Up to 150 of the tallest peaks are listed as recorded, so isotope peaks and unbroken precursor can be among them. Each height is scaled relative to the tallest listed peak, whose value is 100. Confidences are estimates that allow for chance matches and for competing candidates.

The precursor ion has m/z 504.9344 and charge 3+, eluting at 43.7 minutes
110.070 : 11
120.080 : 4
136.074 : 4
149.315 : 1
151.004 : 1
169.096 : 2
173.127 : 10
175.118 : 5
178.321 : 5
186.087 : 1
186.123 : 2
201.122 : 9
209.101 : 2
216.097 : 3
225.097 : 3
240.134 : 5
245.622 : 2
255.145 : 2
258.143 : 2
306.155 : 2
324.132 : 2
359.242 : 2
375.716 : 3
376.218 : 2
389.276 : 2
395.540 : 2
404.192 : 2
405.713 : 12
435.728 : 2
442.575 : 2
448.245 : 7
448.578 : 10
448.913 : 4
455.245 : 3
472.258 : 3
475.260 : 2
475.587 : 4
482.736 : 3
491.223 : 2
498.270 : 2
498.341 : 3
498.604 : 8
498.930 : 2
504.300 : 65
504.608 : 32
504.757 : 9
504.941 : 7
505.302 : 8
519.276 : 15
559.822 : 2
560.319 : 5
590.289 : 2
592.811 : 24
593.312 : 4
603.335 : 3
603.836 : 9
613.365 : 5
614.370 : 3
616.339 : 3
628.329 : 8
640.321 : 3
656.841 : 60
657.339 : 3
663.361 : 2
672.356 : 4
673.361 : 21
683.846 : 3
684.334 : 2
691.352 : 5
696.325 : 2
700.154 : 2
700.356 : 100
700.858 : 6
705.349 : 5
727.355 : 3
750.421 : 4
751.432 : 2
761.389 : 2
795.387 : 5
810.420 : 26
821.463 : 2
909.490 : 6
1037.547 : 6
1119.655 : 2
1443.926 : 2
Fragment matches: 175.12 y1+ +R | 359.24 y3+ +AI | 616.34 y6+ +AGE | 673.36 y7+ +G | 810.42 y8+ +H | 405.71 y8++ | 909.49 y9+ +V | 455.25 y9++ | 1037.55 y11+ +GA | 519.28 y11++ | 592.81 y12++ +F | 628.33 y13++ +A | 656.84 y14++ +G | 700.36 y15++ +S | 201.12 b2+ +IS | 258.14 b3+ +G | 691.35 y15-H2O++ | 240.13 b3-H2O+ | 173.13 a2+ | 498.93 precursor-H2O+++ | 186.09 internal GAG | 216.10 internal SGA | 110.07 imm(H) | 120.08 imm(F) | 593.31 y12++ M+1 | 657.34 y14++ M+1 | 700.86 y15++ M+1
Best candidate: ISGAFGAVHGAGEAIR, probability 99%
Elemental formula: C66H105N21O20
Calculated mass: 1511.7845 Da
Error: -2.0 ppm
Explained intensity: 56%
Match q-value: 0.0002
Residues the ladder does not order: G6-A7, A11-E13, A14-I15

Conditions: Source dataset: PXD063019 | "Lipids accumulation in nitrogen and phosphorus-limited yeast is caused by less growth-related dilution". Species in the dataset: Yarrowia lipolytica and Rhodotorula toruloides. Conditions of this sample: strain: IFO0880; material: cells; method: label-free data-dependent acquisition, Orbitrap Fusion Lumos. Enzymatic digestion was performed using trypsin. Fragmentation = HCD.